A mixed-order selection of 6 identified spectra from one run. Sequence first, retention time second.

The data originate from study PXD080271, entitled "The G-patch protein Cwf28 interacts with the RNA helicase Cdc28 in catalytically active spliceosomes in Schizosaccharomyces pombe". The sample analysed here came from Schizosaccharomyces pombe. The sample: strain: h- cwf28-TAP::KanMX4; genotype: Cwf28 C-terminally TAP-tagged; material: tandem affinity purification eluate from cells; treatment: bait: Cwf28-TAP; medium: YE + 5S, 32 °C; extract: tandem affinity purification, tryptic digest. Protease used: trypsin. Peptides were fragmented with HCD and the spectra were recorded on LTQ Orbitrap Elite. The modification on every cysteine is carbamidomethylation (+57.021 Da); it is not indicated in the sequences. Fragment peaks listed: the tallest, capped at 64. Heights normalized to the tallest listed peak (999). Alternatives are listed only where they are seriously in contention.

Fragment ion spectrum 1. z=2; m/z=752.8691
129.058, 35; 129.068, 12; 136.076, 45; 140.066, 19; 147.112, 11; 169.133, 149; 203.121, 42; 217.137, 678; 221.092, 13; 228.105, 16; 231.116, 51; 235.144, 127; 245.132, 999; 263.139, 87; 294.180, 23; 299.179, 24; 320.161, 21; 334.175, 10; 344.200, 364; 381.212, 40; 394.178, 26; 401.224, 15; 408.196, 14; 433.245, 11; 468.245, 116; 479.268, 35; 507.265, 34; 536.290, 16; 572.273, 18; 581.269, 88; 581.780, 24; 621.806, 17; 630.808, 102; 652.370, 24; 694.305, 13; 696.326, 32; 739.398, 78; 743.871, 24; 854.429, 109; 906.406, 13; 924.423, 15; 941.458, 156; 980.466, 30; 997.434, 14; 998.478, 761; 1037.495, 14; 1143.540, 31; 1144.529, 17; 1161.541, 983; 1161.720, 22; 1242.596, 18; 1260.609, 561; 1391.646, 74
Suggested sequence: IMVYGSDSAISSFK (confidence 0.99)
Matched peaks: 136.076 imm Y; 147.112 y(1); 203.121 MV-CO internal; 217.137 a(2); 221.092 YG internal; 231.116 MV internal; 235.144 VY-CO internal; 245.132 b(2); 263.139 VY internal; 294.180 y(2); 320.161 VYG internal; 344.200 b(3); 381.212 y(3); 394.178 MVY internal; 468.245 y(4); 479.268 a(4); 507.265 b(4); 572.273 y(11)-H2O++; 581.269 y(11)++; 621.806 y(12)-H2O++; 630.808 y(12)++; 652.370 y(6); 696.326 y(13)++; 739.398 y(7); 743.871 p-H2O++; 854.429 y(8); 906.406 b(9)-H2O; 941.458 y(9); 980.466 y(10)-H2O; 998.478 y(10); 1037.495 b(10); 1143.540 y(11)-H2O; 1161.541 y(11); 1242.596 y(12)-H2O; 1260.609 y(12); 1391.646 y(13)
Eluted at 55.1 min

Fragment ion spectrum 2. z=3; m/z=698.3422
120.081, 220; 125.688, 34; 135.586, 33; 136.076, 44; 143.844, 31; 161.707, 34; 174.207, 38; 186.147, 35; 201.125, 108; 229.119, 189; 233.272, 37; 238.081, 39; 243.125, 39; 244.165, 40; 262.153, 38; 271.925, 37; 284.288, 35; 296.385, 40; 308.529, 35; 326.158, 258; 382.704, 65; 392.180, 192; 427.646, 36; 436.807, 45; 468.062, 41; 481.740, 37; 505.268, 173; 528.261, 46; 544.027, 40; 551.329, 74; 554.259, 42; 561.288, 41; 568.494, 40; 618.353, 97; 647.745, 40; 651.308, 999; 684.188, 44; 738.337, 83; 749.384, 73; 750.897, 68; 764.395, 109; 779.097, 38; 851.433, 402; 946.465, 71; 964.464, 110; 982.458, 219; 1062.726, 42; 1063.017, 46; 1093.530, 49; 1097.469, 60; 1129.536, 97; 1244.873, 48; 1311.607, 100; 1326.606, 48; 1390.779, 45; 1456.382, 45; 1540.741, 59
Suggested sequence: VEYIIMGGTFMSLPESYR (confidence 0.99)
Matched peaks: 120.081 imm F; 136.076 imm Y; 201.125 a(2); 229.119 b(2); 326.158 y(5)++; 382.704 y(6)++; 392.180 b(3); 505.268 b(4); 554.259 y(4); 618.353 b(5); 651.308 y(5); 738.337 y(13)++; 749.384 b(6); 764.395 y(6); 851.433 y(7); 946.465 b(9)-H2O; 964.464 b(9); 982.458 y(8); 1093.530 b(10)-H2O; 1129.536 y(9); 1311.607 b(12)-H2O; 1326.606 y(12)-H2O
Eluted at 70.0 min

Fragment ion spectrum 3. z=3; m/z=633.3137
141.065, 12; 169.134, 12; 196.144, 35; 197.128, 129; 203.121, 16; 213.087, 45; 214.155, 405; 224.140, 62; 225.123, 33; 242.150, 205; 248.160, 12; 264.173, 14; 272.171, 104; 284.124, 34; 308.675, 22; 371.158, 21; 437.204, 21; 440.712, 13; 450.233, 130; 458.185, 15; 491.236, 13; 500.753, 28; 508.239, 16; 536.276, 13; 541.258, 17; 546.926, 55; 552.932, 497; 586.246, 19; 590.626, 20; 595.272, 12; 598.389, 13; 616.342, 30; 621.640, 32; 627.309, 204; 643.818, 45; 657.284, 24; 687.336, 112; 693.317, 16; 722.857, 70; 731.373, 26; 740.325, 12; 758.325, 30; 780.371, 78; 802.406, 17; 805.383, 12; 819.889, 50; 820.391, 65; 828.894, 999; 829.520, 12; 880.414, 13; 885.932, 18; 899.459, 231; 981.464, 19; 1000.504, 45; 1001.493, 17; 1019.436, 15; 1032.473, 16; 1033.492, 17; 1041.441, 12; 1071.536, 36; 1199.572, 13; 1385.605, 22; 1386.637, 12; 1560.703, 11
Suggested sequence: QLPDASSQATPADSKEPR (confidence 0.99)
Matched peaks: 213.087 PD internal; 214.155 a(2); 224.140 b(2)-H2O; 225.123 b(2)-NH3; 242.150 b(2); 272.171 y(2); 284.124 PDA internal; 308.675 y(5)++; 371.158 PDAS internal; 437.204 b(4)-NH3; 450.233 y(8)++; 458.185 PDASS internal; 500.753 y(9)++; 508.239 b(5)-NH3; 536.276 y(10)++; 552.932 y(16)+++; 586.246 PDASSQ internal; 590.626 y(17)+++; 595.272 b(6)-NH3; 616.342 y(5); 627.309 p-H2O+++; 643.818 y(12)++; 687.336 y(13)++; 722.857 y(14)++; 731.373 y(6); 780.371 y(15)++; 802.406 y(7); 819.889 y(16)-H2O++; 820.391 y(16)-NH3++; 828.894 y(16)++; 880.414 b(9)-H2O; 899.459 y(8); 981.464 b(10)-H2O; 1000.504 y(9); 1071.536 y(10)
Eluted at 35.8 min

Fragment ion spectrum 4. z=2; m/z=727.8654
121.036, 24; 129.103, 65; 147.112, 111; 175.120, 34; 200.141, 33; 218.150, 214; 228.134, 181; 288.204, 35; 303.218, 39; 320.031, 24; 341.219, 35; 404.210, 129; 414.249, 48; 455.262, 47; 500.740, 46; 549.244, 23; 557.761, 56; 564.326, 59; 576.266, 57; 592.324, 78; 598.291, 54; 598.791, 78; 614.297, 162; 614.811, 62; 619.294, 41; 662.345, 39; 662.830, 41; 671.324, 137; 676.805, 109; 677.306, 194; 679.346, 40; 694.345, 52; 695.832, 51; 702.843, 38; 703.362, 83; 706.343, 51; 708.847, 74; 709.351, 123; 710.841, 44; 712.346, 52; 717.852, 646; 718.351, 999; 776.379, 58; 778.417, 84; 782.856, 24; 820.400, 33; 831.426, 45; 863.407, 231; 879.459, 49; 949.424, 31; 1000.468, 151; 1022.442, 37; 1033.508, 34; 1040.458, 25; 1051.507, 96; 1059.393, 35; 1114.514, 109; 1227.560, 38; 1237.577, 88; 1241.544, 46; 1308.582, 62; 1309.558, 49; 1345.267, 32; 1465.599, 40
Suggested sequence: LNLNHSVTGDGEAK (confidence 0.99)
Matched peaks: 129.103 y(1)-H2O; 147.112 y(1); 200.141 a(2); 218.150 y(2); 228.134 b(2); 341.219 b(3); 404.210 y(4); 455.262 b(4); 500.740 y(10)++; 549.244 y(11)-NH3++; 557.761 y(11)++; 564.326 a(5); 576.266 y(6); 592.324 b(5); 614.297 y(12)++; 619.294 b(12)++; 671.324 y(13)++; 677.306 y(7); 679.346 b(6); 776.379 y(8); 778.417 b(7); 863.407 y(9); 879.459 b(8); 1000.468 y(10); 1033.508 b(10)-H2O; 1051.507 b(10); 1114.514 y(11); 1237.577 b(12)
Eluted at 36.1 min

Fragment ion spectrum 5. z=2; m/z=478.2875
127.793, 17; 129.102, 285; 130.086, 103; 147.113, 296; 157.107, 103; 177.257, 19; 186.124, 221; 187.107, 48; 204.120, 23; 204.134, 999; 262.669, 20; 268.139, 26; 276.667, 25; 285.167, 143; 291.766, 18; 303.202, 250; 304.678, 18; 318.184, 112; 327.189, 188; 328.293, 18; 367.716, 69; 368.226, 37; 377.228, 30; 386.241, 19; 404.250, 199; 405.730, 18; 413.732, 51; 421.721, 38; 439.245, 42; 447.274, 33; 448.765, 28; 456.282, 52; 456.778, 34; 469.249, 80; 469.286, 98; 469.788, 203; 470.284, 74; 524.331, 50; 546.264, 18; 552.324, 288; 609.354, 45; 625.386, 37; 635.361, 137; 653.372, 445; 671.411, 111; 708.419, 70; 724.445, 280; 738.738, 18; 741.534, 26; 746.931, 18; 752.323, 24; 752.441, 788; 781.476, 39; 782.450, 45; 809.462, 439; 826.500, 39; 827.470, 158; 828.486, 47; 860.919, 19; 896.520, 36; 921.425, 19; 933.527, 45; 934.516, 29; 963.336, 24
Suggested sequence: RQPGITVGK (confidence 0.99)
Matched peaks: 129.102 y(1)-H2O; 130.086 y(1)-NH3; 147.113 y(1); 186.124 y(2)-H2O; 187.107 y(2)-NH3; 204.134 y(2); 268.139 b(2)-NH3; 276.667 b(5)++; 285.167 b(2); 303.202 y(3); 318.184 b(6)-H2O++; 327.189 b(6)++; 367.716 b(7)-H2O++; 386.241 y(4)-H2O; 404.250 y(4); 439.245 b(4); 469.286 p-H2O++; 524.331 a(5); 552.324 b(5); 635.361 b(6)-H2O; 653.372 b(6); 671.411 y(7); 724.445 a(7); 752.441 b(7); 809.462 b(8)
Eluted at 31.2 min

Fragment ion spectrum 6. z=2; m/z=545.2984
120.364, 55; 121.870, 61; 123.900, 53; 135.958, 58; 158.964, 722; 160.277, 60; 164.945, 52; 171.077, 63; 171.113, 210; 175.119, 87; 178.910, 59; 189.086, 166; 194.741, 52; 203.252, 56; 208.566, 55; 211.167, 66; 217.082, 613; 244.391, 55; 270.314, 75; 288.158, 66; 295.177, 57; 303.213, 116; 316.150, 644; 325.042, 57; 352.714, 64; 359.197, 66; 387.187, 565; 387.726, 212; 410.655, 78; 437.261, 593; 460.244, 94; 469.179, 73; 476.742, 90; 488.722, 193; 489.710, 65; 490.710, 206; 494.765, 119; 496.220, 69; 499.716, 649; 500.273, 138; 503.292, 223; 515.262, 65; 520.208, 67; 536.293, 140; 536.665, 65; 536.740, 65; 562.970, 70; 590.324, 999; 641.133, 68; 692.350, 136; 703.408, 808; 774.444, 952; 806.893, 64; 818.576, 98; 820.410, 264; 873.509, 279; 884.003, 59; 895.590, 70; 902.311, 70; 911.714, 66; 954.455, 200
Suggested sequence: TDVAISAEKR (confidence 0.99)
Matched peaks: 171.113 VA internal; 175.119 y(1); 189.086 a(2); 217.082 b(2); 288.158 a(3); 303.213 y(2); 316.150 b(3); 387.187 b(4); 387.726 y(7)++; 437.261 y(8)++; 500.273 b(5); 503.292 y(4); 536.293 p-H2O++; 590.324 y(5); 703.408 y(6); 774.444 y(7); 873.509 y(8)
Eluted at 32.0 min